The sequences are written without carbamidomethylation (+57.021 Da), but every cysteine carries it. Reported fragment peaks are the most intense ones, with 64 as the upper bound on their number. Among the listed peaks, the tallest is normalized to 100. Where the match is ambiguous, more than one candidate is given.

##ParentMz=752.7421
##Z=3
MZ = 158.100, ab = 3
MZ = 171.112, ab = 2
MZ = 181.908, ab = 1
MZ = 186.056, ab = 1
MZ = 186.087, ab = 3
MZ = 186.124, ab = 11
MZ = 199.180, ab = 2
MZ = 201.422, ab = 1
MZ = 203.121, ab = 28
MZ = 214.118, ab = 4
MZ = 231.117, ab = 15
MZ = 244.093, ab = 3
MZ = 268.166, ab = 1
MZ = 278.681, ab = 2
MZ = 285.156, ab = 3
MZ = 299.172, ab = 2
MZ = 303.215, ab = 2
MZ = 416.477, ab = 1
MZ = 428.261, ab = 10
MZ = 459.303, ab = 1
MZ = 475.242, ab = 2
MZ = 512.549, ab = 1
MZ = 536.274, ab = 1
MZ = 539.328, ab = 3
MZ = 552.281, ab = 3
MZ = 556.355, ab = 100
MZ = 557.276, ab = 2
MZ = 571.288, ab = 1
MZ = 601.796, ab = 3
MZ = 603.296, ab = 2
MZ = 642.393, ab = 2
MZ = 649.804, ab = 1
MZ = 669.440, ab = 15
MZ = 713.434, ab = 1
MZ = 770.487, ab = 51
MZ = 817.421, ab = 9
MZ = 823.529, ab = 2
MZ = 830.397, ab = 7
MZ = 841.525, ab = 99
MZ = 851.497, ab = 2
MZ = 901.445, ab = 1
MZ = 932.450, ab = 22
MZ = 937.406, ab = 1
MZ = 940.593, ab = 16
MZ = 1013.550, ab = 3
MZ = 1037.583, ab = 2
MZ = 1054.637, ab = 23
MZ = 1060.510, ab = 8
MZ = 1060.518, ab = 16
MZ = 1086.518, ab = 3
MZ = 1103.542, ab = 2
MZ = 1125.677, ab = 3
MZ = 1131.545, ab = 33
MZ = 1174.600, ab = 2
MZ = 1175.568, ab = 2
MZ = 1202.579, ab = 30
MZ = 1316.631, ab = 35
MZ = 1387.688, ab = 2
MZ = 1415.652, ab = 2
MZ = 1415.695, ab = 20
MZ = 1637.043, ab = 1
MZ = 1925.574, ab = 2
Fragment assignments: 303.215 y(2) +RK | 459.303 y(4) +GV | 556.355 y(5) +P | 278.681 y(5)++ | 669.440 y(6) +L | 770.487 y(7) +T | 841.525 y(8) +A | 940.593 y(9) +V | 1054.637 y(10) +N | 1125.677 y(11) +A | 1013.550 y(19)++ | 231.117 b(2) +MV | 603.296 b(5) +TDR | 817.421 b(7) +TI | 932.450 b(8) +D | 1060.510 b(9) +Q | 1131.545 b(10) +A | 1202.579 b(11) +A | 601.796 b(11)++ | 1316.631 b(12) +N | 1415.695 b(13) +V | 539.328 y(5)-NH3 | 557.276 b(10)-H2O++ | 649.804 b(12)-H2O++ | 203.121 a(2) | 171.112 VA internal | 186.087 AN internal | 186.124 NV-CO internal | 214.118 NV internal | 244.093 DQ internal | 268.166 LPG internal | 285.156 ANV internal
Sequences that fit:
* MVTDRTIDQAANVATLPGVRK | firm, 99%
PTMs: none | Molecular formula: C95H166N30O31S | Mass error: -0.5 ppm | Bonds covered: 14 of 20 | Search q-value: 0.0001 | Source protein: tRNA-splicing ligase RtcB (rtcB, A0A060HJR9) | Position in protein: 46-66 | Species: Nitrososphaera viennensis | Precursor neutral mass: 2255.204 Da

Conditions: This sample is of Nitrososphaera viennensis EN76 origin. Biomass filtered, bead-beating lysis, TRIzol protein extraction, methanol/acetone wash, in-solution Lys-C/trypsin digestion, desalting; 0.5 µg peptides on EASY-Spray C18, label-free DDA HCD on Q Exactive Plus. Proteins were cut into peptides with trypsin. Recorded on Q Exactive Plus. Note that fragments of known charge are reported as if singly charged.